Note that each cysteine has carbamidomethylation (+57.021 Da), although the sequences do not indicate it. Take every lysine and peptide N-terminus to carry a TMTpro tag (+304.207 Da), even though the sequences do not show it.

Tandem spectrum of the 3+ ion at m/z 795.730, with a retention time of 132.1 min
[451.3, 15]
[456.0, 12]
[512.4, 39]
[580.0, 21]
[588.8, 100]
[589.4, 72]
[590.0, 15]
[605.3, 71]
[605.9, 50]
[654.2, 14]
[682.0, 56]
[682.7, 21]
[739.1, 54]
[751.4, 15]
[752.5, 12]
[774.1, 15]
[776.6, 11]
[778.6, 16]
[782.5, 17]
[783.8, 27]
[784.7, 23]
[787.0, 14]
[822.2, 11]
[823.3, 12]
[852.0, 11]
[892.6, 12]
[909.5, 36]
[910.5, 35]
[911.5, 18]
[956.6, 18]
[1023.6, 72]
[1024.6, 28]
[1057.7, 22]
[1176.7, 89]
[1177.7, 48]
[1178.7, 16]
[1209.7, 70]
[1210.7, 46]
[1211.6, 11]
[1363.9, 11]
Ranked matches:
1. SSATSGDIWPGLSAYDNSPR (90%)
Modified residues: only the fixed ones; Monoisotopic mass: 2384.1569 Da; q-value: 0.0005; Protein: Bcl-2-associated transcription factor 1 (BCLAF1, Q9NYF8); Residues: 205-224; Residues the ladder does not order: S1-I8, Y15-S18, P19-R20
Fragment assignments: 451.3 a2, 580.0 y11-H2O++, 588.8 y11++, 654.2 b10++, 682.0 y12++, 682.7 b11++, 739.1 b12++, 751.4 y6, 782.5 b13++, 787.0 y14-H2O++, 909.5 y8, 1023.6 b8, 1024.6 b8 iso1, 1057.7 b18++, 1176.7 y11, 1177.7 y11 iso1, 1209.7 b9, 1210.7 b9 iso1, 1363.9 b11

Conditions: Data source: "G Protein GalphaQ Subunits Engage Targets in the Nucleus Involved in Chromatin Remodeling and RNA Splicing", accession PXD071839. The sample was sourced from Homo sapiens. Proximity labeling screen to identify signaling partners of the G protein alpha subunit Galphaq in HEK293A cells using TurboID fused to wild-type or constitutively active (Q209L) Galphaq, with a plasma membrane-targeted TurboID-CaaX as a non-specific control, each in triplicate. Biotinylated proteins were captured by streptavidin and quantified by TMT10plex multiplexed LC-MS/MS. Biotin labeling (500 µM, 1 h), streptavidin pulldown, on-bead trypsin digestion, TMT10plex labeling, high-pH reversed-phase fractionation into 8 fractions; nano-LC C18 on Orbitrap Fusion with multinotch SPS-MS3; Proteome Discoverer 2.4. Recorded for this sample: strain: HEK293A; material: cells; extract: streptavidin pulldown of biotinylated proteins; multiplexed conditions: Galphaq(Q209L)-TurboID, Galphaq(wild type)-TurboID, TurboID-CaaX control. The proteins underwent trypsin digestion. Spectra were acquired by CID fragmentation; the instrument was Orbitrap Fusion. MS2 resolution: low (0.5 m/z tolerance).